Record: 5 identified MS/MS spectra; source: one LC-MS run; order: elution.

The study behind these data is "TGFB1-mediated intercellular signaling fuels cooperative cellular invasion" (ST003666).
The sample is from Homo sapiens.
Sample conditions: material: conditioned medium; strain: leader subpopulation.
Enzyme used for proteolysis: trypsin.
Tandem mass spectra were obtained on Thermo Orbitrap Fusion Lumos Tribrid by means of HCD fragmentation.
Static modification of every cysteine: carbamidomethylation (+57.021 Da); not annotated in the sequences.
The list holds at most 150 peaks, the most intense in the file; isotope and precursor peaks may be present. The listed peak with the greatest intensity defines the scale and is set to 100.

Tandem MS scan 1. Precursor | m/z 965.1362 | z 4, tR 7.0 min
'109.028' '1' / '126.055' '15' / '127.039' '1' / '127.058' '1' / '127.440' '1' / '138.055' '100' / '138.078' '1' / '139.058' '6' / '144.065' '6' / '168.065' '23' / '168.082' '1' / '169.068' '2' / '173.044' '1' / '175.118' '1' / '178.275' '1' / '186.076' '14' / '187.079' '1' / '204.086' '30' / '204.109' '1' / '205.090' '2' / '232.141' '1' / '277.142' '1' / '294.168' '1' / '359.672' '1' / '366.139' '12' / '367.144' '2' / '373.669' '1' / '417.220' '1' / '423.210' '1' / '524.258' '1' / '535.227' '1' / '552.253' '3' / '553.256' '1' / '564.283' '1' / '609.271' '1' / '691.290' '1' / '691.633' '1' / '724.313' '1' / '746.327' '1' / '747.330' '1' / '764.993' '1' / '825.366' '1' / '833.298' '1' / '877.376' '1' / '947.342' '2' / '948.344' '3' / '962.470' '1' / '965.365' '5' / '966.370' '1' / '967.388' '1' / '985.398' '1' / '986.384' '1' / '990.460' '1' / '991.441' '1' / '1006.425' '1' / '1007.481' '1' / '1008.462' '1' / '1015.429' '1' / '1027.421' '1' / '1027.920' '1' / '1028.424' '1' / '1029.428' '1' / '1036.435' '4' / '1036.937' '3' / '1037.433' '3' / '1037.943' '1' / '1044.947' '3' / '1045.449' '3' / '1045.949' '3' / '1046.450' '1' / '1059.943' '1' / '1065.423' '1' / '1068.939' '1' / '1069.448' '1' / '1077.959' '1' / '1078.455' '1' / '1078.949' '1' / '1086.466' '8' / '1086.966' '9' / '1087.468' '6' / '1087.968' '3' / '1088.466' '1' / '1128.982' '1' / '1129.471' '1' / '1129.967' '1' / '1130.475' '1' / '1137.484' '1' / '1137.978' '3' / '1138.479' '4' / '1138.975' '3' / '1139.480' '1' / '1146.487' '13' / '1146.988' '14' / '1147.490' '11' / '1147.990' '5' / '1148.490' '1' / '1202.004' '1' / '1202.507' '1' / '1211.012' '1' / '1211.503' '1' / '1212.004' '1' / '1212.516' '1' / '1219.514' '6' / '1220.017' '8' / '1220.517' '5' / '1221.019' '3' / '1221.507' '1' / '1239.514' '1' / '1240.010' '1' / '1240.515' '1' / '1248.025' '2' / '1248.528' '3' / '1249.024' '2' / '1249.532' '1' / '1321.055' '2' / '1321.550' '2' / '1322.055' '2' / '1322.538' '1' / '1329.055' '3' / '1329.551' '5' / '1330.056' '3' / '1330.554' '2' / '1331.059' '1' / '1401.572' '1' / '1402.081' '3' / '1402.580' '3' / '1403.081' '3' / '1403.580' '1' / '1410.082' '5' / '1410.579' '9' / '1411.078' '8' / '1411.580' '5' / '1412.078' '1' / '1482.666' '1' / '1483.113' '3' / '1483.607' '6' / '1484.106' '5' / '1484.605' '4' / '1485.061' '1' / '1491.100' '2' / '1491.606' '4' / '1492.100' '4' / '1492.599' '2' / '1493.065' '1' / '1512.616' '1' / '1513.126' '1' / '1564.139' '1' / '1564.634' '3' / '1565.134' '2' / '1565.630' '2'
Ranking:
1. RHEEGHMLN(HexNAc4Hex5Fuc1)CTCFGQGR (fairly high)
Molecular formula: C151H241N35O76S3
Precursor error: -1.9 ppm
Protein: Fibronectin (FN1, P02751)
Neutral mass: 3856.516 Da
Ion assignments: ox HexNAc fragment at 138.055, ox HexNAc fragment isotope at 139.058, ox HexNAc fragment at 144.065, ox HexNAc-2H2O at 168.065, ox HexNAc-2H2O isotope at 169.068, ox HexNAc-H2O at 186.076, ox HexNAc-H2O isotope at 187.079, ox HexNAc at 204.086, ox HexNAc isotope at 205.090, ox HexHexNAc at 366.139, ox HexHexNAc isotope at 367.144, b_6^2+ at 373.669, y_4 at 417.220, b_3 at 423.210, a_4 at 524.258, b_4 at 552.253, b_4 isotope at 553.256, b_6 at 746.327, b_6 isotope at 747.330, Y0^2+ at 1044.947, Y0^2+ isotope at 1045.449, Y0^2+ 2nd isotope at 1045.949, Y0^2+ 3rd isotope at 1046.450, Y1^2+ at 1146.487, Y1^2+ isotope at 1146.988, Y1^2+ 2nd isotope at 1147.490, Y1^2+ 3rd isotope at 1147.990, Y1+Fuc^2+ at 1219.514, Y1+Fuc^2+ isotope at 1220.017, Y1+Fuc^2+ 2nd isotope at 1220.517, Y1+Fuc^2+ 3rd isotope at 1221.019, Y2^2+ at 1248.025, Y2^2+ isotope at 1248.528, Y2^2+ 2nd isotope at 1249.024, Y2^2+ 3rd isotope at 1249.532, Y2+Fuc^2+ at 1321.055, Y2+Fuc^2+ isotope at 1321.550, Y2+Fuc^2+ 2nd isotope at 1322.055, Y3^2+ at 1329.055, Y3^2+ isotope at 1329.551, Y3^2+ 2nd isotope at 1330.056, Y3^2+ 3rd isotope at 1330.554, Y4^2+ at 1410.082, Y4^2+ isotope at 1410.579, Y4^2+ 2nd isotope at 1411.078, Y4^2+ 3rd isotope at 1411.580, Y5^2+ at 1491.100, Y5^2+ isotope at 1491.606, Y5^2+ 2nd isotope at 1492.100, Y5^2+ 3rd isotope at 1492.599

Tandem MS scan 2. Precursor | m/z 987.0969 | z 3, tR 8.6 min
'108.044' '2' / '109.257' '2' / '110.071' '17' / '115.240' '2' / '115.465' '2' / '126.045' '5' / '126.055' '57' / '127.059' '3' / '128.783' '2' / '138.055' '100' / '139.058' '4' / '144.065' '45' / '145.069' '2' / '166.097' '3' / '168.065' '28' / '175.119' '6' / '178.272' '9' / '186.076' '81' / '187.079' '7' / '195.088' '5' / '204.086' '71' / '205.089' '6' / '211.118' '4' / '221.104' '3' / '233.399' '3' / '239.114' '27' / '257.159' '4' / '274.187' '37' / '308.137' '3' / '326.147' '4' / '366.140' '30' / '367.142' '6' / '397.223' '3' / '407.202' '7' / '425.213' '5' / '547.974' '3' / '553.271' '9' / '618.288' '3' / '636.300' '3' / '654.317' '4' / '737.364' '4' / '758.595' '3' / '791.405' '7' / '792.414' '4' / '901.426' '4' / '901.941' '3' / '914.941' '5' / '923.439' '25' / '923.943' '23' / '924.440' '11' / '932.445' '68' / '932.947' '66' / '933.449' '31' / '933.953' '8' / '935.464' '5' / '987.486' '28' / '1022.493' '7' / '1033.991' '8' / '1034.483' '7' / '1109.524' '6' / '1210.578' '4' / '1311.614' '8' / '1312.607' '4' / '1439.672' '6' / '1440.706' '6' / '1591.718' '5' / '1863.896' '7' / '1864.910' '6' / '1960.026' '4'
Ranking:
1. HTSVQTTSSGSGPFTDVR and O-linked sugar of composition HexNAc3Hex3 (+1095.397 Da), position not fixed by the fragments (fairly high)
Neutral mass: 2958.269 Da
Ion assignments: Imm-H at 110.071, ox HexNAc fragment at 138.055, ox HexNAc fragment isotope at 139.058, ox HexNAc fragment at 144.065, ox HexNAc fragment isotope at 145.069, ox HexNAc-2H2O at 168.065, y_1 at 175.119, ox HexNAc-H2O at 186.076, ox HexNAc-H2O isotope at 187.079, ox HexNAc at 204.086, ox HexNAc isotope at 205.089, a_2 at 211.118, b_2-H2O at 221.104, b_2 at 239.114, y_2-NH3 at 257.159, y_2 at 274.187, b_3-H2O at 308.137, b_3 at 326.147, ox HexHexNAc at 366.140, ox HexHexNAc isotope at 367.142, b_4-H2O at 407.202, b_4 at 425.213, b_5 at 553.271, b_6-H2O at 636.300, b_6 at 654.317, b_7-H2O at 737.364, y_7 at 791.405, y_7 isotope at 792.414, Y0^2+ at 932.445, Y0^2+ isotope at 932.947, Y0^2+ 2nd isotope at 933.449, Y0^2+ 3rd isotope at 933.953, y_9 at 935.464, y_10 at 1022.493, Y1^2+ at 1033.991, y_11 at 1109.524, y_12 at 1210.578, y_13 at 1311.614, y_13 isotope at 1312.607, y_14 at 1439.672, Y0 at 1863.896, Y0 isotope at 1864.910

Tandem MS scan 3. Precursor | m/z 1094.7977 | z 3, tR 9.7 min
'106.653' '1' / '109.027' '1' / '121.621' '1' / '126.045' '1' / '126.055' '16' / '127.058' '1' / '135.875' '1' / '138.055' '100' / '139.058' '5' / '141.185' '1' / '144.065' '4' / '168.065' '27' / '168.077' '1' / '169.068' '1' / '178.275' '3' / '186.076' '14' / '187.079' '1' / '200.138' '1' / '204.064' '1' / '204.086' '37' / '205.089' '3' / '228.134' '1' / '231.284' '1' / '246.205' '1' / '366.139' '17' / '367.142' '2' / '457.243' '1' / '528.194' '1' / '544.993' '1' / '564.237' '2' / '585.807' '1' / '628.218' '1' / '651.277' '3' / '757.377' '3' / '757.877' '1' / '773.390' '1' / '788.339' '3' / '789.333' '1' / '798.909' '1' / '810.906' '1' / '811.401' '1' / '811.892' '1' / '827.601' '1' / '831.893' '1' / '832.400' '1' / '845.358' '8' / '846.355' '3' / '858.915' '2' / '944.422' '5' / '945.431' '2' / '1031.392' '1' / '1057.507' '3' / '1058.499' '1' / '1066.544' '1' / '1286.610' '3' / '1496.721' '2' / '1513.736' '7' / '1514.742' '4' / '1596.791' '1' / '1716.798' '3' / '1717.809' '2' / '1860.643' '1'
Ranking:
1. NITQIVGHSGCEAK carrying about 1769 Da of N-glycan of unsettled composition (fairly high)
Neutral mass: 3281.371 Da
Ion assignments: ox HexNAc fragment at 138.055, ox HexNAc fragment isotope at 139.058, ox HexNAc fragment at 144.065, ox HexNAc-2H2O at 168.065, ox HexNAc-2H2O isotope at 169.068, ox HexNAc-H2O at 186.076, ox HexNAc-H2O isotope at 187.079, a_2 at 200.138, ox HexNAc at 204.086, ox HexNAc isotope at 205.089, b_2 at 228.134, ox HexHexNAc at 366.139, ox HexHexNAc isotope at 367.142, b_4 at 457.243, y_5 at 564.237, y_6 at 651.277, Y0^2+ at 757.377, Y0^2+ isotope at 757.877, y_7 at 788.339, y_8 at 845.358, y_8 isotope at 846.355, Y1^2+ at 858.915, y_9 at 944.422, y_9 isotope at 945.431, y_10 at 1057.507, y_12 at 1286.610, Y0 at 1513.736, Y0 isotope at 1514.742, Y1 at 1716.798, Y1 isotope at 1717.809

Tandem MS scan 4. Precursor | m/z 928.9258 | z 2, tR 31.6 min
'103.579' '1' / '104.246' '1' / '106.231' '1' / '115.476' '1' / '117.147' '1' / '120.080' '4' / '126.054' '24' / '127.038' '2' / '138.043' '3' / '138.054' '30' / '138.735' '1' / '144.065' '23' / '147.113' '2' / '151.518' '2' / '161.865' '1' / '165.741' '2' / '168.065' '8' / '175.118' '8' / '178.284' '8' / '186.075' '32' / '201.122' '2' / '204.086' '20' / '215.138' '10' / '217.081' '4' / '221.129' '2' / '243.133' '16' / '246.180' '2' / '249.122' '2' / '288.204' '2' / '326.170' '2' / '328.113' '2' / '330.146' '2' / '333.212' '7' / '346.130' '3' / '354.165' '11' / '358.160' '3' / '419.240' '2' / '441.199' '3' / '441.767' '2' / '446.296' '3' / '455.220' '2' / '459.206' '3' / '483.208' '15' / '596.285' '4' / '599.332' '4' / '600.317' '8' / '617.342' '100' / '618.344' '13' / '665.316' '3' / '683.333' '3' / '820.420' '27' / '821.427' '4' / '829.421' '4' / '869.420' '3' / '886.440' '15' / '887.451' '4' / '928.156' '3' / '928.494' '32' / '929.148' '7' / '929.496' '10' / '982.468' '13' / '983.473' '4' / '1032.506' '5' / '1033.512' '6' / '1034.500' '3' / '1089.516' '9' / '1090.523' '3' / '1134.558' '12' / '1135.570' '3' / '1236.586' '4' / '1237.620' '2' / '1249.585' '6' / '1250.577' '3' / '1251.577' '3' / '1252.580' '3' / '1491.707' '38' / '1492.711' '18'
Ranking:
1. LEDTFGPDPTMIR plus O-linked sugar of composition HexNAc1Hex1 (+365.132 Da), site not determined (fairly high)
Neutral mass: 1855.837 Da
Ion assignments: Imm-F at 120.080, ox HexNAc fragment at 138.054, ox HexNAc fragment at 144.065, ox HexNAc-2H2O at 168.065, y_1 at 175.118, ox HexNAc-H2O at 186.075, ox HexNAc at 204.086, a_2 at 215.138, DT internal at 217.081, TF-CO internal at 221.129, b_2 at 243.133, TF internal at 249.122, y_2 at 288.204, PTM internal at 330.146, b_3 at 358.160, y_3 at 419.240, b_4-H2O at 441.199, b_4 at 459.206, y_5-H2O at 599.332, y_5-NH3 at 600.317, y_5 at 617.342, y_5 isotope at 618.344, y_7 at 829.421, y_8-NH3 at 869.420, y_8 at 886.440, y_8 isotope at 887.451, y_9 at 1033.512, y_10 at 1134.558, y_10 isotope at 1135.570, y_11 at 1249.585, Y0 at 1491.707, Y0 isotope at 1492.711

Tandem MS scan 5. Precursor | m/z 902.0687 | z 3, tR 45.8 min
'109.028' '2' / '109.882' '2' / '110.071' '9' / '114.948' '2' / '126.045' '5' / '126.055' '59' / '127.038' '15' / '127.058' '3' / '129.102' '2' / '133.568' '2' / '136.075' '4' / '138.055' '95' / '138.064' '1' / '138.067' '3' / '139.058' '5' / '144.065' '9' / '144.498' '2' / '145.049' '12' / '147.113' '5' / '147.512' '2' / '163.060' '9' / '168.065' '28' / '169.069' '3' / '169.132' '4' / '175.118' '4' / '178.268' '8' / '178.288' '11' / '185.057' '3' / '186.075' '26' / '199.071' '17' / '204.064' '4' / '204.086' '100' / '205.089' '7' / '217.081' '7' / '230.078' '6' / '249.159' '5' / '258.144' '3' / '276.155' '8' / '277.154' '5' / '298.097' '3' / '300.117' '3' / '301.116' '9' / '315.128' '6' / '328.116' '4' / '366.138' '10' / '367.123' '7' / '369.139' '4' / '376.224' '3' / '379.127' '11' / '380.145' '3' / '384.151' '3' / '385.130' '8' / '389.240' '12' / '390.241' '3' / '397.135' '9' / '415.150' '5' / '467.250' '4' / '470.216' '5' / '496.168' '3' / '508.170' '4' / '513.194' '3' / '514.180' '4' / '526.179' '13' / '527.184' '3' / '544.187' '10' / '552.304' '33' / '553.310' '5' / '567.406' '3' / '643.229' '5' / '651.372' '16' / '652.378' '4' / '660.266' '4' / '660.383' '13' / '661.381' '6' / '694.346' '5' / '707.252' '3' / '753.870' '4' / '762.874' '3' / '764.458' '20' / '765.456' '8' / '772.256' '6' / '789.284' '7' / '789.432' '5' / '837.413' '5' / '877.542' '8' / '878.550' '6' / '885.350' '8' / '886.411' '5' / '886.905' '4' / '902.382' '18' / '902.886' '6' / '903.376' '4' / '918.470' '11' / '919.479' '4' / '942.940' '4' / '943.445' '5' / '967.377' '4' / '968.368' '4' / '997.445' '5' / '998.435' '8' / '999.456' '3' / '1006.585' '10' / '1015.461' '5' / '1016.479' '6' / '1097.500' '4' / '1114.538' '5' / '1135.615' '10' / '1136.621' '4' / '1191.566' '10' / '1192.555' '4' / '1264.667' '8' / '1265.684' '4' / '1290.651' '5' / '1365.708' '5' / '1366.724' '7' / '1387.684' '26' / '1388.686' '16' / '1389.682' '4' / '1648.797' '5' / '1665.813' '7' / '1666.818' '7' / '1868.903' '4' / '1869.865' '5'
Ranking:
1. DNATEEEILVYLEK with an N-glycan of about 1038 Da, composition not settled (fairly high)
Neutral mass: 2703.184 Da
Ion assignments: y_1-H2O at 129.102, Imm-Y at 136.075, ox HexNAc fragment at 138.055, ox HexNAc fragment isotope at 139.058, ox HexNAc fragment at 144.065, y_1 at 147.113, ox HexNAc-2H2O at 168.065, ox HexNAc-2H2O isotope at 169.069, ox HexNAc-H2O at 186.075, ox HexNAc at 204.086, ox HexNAc isotope at 205.089, b_2 at 230.078, YL-CO internal at 249.159, y_2-H2O at 258.144, y_2 at 276.155, YL internal at 277.154, b_3 at 301.116, ox HexHexNAc at 366.138, LVY internal at 376.224, b_4-H2O at 384.151, y_3 at 389.240, y_3 isotope at 390.241, b_5-H2O at 513.194, b_5-NH3 at 514.180, y_4 at 552.304, y_4 isotope at 553.310, b_6-NH3 at 643.229, y_5 at 651.372, y_5 isotope at 652.378, y_6 at 764.458, y_6 isotope at 765.456, b_7-NH3 at 772.256, b_7 at 789.284, y_7 at 877.542, y_7 isotope at 878.550, b_8-NH3 at 885.350, b_9-H2O at 997.445, b_9-NH3 at 998.435, y_8 at 1006.585, b_9 at 1015.461, b_10-NH3 at 1097.500, b_10 at 1114.538, y_9 at 1135.615, y_9 isotope at 1136.621, y_10 at 1264.667, y_11 at 1365.708, Y0 at 1665.813, Y0 isotope at 1666.818, Y1 at 1868.903